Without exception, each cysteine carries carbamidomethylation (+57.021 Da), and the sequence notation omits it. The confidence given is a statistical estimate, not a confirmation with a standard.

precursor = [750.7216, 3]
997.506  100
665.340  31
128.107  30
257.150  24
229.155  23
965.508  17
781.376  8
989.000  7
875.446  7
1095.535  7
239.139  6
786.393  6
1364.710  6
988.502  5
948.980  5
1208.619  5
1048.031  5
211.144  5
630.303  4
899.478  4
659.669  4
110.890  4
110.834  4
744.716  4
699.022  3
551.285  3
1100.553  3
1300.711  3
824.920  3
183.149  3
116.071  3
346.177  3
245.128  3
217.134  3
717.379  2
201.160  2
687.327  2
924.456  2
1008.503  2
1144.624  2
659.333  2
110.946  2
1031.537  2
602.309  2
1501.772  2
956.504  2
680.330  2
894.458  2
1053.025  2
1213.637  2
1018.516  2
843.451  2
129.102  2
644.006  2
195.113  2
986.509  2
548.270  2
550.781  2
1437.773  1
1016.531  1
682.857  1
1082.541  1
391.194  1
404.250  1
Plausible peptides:
  (+42.01)-ITPFTFHGVISNITEM(+15.99)KEK: 0.90
Chemical formula: C102H160N24O31S
Error: +1.2 ppm
Share of listed intensity explained: 84%
Bonds covered: 15 of 18
Taxon: Caenorhabditis elegans
Observed mass: 2249.143 Da
Peaks accounted for: a1+ = 128.107, y1-H2O+ = 129.102, internal-PF-CO = 217.134, a2+ = 229.155, b2-H2O+ = 239.139, internal-PF = 245.128, b2+ = 257.150, internal-TPF = 346.177, y6++ = 391.194, y3+ = 404.250, y9++ = 548.270, y4+ = 551.285, internal-PFTFH = 630.303, y17+++ = 665.340, y5+ = 680.330, y12++ = 682.857, internal-PFTFHG = 687.327, y18+++ = 699.022, y6-CH4SO+ = 717.379, p-H2O+++ = 744.716, y6+ = 781.376, y14++ = 824.920, y15-CH4SO++ = 843.451, y15++ = 875.446, y7+ = 894.458, y16++ = 948.980, y17-CH4SO++ = 965.508, y17-H2O++ = 988.502, y17-NH3++ = 989.000, y17++ = 997.506, y8+ = 1008.503, y9-CH4SO+ = 1031.537, y18++ = 1048.031, y9+ = 1095.535, y10-CH4SO+ = 1144.624, y10+ = 1208.619, y12-CH4SO+ = 1300.711, y12+ = 1364.710, y13-CH4SO+ = 1437.773, y13+ = 1501.772

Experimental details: Source species: Caenorhabditis elegans. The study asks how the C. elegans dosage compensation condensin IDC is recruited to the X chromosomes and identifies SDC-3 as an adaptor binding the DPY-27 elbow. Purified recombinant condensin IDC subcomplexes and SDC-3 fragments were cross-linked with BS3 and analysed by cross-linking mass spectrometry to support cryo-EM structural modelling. Recombinant proteins cross-linked with 0.5 mM BS3, cross-linked bands excised from SDS-PAGE, in-gel trypsin digest; Vanquish Neo with 50 cm µPAC Neo column, 60 min gradient; Orbitrap Ascend DDA, stepped HCD. Proteins were digested with trypsin. The mass spectrometer used for acquisition was Orbitrap Ascend.